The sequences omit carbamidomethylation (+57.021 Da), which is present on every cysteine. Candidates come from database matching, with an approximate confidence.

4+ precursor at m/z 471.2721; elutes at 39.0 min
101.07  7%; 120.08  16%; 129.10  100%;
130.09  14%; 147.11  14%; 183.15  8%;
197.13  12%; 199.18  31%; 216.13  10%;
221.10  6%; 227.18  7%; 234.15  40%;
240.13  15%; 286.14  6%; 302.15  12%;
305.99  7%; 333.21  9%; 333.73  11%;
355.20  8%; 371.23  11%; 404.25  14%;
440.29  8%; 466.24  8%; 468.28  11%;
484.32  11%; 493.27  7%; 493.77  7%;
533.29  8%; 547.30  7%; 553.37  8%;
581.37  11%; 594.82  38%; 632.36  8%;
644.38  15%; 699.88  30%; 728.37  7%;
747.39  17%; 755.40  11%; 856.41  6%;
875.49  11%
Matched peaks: y1 +K at 147.11, y2 +S at 234.15, y3 +V at 333.21, y4 +A at 404.25, y5 +E at 533.29, y6 +V at 632.36, y7 +D at 747.39, y8 +K at 875.49, y12++ at 594.82, y14++ +PL at 699.88, b2 +II at 227.18, b4 +KE at 484.32, b5 +P at 581.37, y1-H2O at 129.10, y1-NH3 at 130.09, y2-H2O at 216.13, y9-H2O++ at 493.27, y9-NH3++ at 493.77, y15-H2O++ at 755.40, a2 at 199.18, a5 at 553.37, KEP internal at 355.20, IKE internal at 371.23, IKEP internal at 468.28, imm Q at 101.07
Proposed peptide: IIKEPLGGAQKDVEAVSK (99%)
PTMs: none; Formula: C83H144N22O27; Theoretical neutral mass: 1881.0571 Da; Precursor error: +1.1 ppm; Cleavages seen: 12 of 17; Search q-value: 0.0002; From protein: Acetyl-coenzyme A carboxylase carboxyl transferase subunit alpha (accA, Q187P7); Position in protein: 261-278; Order taken from the database: K3-E4, G7-Q10

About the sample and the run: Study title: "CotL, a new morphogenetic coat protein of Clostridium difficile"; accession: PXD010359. The sample comes from Clostridioides difficile 630. Recorded for this sample: strain: 630; material: spores; extract: total spore proteins, urea 8 M. Proteins were digested with trypsin. Fragmentation by HCD; spectra measured on Q Exactive HF.